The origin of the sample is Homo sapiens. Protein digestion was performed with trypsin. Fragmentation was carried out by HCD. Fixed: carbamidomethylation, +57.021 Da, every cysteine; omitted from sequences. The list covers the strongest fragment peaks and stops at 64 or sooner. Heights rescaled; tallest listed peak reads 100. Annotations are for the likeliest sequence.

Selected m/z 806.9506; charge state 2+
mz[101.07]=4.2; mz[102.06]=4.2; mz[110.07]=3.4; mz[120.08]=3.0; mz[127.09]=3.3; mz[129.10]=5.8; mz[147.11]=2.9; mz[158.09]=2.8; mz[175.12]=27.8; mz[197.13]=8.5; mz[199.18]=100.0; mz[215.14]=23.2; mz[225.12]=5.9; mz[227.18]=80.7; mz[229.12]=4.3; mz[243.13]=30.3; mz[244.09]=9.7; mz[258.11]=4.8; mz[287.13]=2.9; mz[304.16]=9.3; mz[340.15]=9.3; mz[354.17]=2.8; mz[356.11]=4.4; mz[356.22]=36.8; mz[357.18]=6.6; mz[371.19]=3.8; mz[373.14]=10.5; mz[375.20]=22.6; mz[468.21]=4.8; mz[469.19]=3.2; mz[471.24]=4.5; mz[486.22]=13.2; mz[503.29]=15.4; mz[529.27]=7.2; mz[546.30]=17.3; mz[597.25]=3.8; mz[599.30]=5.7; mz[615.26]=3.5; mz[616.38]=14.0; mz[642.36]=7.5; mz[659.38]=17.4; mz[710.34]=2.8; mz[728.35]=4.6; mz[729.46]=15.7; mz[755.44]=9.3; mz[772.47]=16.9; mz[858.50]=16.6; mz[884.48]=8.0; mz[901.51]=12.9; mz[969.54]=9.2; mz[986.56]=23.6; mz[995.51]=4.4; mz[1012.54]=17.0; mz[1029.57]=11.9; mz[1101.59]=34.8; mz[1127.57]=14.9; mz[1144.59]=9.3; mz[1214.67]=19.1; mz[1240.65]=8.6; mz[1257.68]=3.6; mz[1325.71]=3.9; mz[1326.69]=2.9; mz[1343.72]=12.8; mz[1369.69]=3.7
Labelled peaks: 175.12 [y1 +R] | 304.16 [y2 +E] | 375.20 [y3 +A] | 546.30 [y4 +K[+43.0058]] | 659.38 [y5 +I] | 772.47 [y6 +L] | 901.51 [y7 +E] | 1029.57 [y8 +Q] | 1144.59 [y9 +D] | 1257.68 [y10 +L] | 227.18 [b2 +IL] | 356.22 [b3 +E] | 158.09 [y1-NH3] | 287.13 [y2-NH3] | 529.27 [y4-NH3] | 642.36 [y5-NH3] | 755.44 [y6-NH3] | 884.48 [y7-NH3] | 1012.54 [y8-NH3] | 1127.57 [y9-NH3] | 1240.65 [y10-NH3] | 1369.69 [y11-NH3] | 199.18 [a2] | 215.14 [internal LE-CO] | 225.12 [internal LE-H2O] | 229.12 [internal LD] | 243.13 [internal LE] | 244.09 [internal DQ] | 258.11 [internal QE] | 357.18 [internal LDQ] | 371.19 [internal QEL] | 373.14 [internal DQE] | 471.24 [internal LELD] | 486.22 [internal ELDQ] | 101.07 [imm Q] | 102.06 [imm E]
Best match: ILELDQELIK[+43.0058]AER, 0.98
Modifications: carbamylation on K10
Molecular formula: C70H121N19O24
Precursor mass error: +2.1 ppm
Bonds covered: 11 of 12
Species: Homo sapiens
Order taken from the database: none